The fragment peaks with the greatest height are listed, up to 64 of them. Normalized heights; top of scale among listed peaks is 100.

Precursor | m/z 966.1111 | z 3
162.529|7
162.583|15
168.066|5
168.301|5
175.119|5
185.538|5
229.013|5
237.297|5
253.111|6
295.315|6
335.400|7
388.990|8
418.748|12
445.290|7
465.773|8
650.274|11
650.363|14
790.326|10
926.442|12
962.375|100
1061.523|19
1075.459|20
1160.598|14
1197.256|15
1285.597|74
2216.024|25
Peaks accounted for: 175.119 [y1 +R], 790.326 [y6], 962.375 [y8 +GD], 1075.459 [y9 +I], 1285.597 [y11 +PL], 1061.523 [b9], 1160.598 [b10 +V]
Putative IDs:
1) DGRDYIIEVVGC(cam)SM(ox)PLIGDQQDEDR - 90%
PTMs: carbamidomethylation on C12 and oxidation on M14
Elemental formula: C119H190N34O46S2
Theoretical neutral mass: 2895.3015 Da
Mass error: +3.4 ppm
Bond coverage: 7 of 24
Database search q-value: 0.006
Precursor neutral mass: 2895.311 Da

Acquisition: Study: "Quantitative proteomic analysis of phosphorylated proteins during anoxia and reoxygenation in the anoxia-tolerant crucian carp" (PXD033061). The origin of the sample is Carassius carassius. Experimental condition: material: brain; extract: phosphopeptides (TiO2 enrichment). Enzymatic digestion was performed using trypsin. Spectrometer: Q Exactive.